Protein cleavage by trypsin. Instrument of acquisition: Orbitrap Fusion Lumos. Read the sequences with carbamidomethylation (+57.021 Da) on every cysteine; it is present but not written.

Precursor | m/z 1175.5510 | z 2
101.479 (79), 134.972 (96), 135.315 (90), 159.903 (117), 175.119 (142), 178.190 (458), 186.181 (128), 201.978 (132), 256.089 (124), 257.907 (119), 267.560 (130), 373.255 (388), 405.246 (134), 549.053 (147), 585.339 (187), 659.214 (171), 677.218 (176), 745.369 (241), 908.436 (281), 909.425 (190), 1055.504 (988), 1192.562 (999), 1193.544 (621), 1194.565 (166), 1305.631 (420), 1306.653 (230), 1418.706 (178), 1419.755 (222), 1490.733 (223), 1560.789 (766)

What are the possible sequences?
DGTDGCALAALIHFYCPDVVR, 99%

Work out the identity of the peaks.
| m/z | ion |
|---|---|
| 175.119 | y1 |
| 256.089 | b3-H2O |
| 373.255 | y3 |
| 585.339 | y5 |
| 659.214 | b7-H2O |
| 677.218 | b7 |
| 745.369 | y6 |
| 908.436 | y7 |
| 1055.504 | y8 |
| 1192.562 | y9 |
| 1305.631 | y10 |
| 1418.706 | y11 |
| 1560.789 | y13 |

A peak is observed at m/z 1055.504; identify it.
The ion y8 gives the peak at m/z 1055.504; it corresponds to the last 8 residues (FYCPDVVR), charge 1+.

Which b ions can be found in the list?
b7.

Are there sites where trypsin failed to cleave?
No, none.

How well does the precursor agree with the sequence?
Theory gives m/z 1175.5514; the error is then -0.3 ppm.